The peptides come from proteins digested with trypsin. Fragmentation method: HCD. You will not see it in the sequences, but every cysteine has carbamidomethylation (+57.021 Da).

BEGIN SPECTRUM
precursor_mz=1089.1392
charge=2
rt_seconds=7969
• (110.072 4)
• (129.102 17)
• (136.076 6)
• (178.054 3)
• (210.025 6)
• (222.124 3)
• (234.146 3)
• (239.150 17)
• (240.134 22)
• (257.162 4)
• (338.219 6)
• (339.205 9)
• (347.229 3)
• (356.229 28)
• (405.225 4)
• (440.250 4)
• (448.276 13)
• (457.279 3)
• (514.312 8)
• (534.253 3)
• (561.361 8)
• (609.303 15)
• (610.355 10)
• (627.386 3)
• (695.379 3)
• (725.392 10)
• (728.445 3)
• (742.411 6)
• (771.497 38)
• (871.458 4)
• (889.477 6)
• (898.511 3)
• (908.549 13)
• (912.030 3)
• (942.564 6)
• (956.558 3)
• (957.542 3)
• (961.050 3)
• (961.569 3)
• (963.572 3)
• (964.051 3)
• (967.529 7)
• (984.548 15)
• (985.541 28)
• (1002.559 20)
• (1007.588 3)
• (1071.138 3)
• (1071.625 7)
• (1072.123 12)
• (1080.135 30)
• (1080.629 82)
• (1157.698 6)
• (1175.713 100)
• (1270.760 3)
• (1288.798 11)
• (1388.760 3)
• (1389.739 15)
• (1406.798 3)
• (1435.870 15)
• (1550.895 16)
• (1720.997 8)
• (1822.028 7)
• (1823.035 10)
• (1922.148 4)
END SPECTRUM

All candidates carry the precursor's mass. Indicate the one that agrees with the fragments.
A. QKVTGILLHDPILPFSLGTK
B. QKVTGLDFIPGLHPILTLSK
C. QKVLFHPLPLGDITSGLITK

B = QKVTGLDFIPGLHPILTLSK.

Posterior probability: 99%
Ions assigned: 110.07 -> immonium H; 129.10 -> y1-H2O; 234.15 -> y2; 239.15 -> b2-H2O; 240.13 -> b2-NH3; 257.16 -> b2; 338.22 -> b3-H2O; 339.21 -> b3-NH3; 347.23 -> y3; 356.23 -> b3; 405.23 -> int(PGLH); 440.25 -> b4-NH3; 448.28 -> y4; 457.28 -> b4; 561.36 -> y5; 610.36 -> b6-NH3; 627.39 -> b6; 695.38 -> b13-NH3^2+; 725.39 -> b7-NH3; 742.41 -> b7; 771.50 -> y7; 871.46 -> b8-H2O; 889.48 -> b8; 908.55 -> y8; 961.05 -> y18^2+; 963.57 -> b18-H2O^2+; 964.05 -> b18-NH3^2+; 984.55 -> b9-H2O; 985.54 -> b9-NH3; 1002.56 -> b9; 1080.14 -> prec-H2O^2+; 1080.63 -> prec-NH3^2+; 1157.70 -> y11-H2O; 1175.71 -> y11; 1288.80 -> y12; 1388.76 -> b13-H2O; 1389.74 -> b13-NH3; 1435.87 -> y13; 1550.90 -> y14; 1721.00 -> y16; 1822.03 -> y17; 1823.04 -> y17 iso1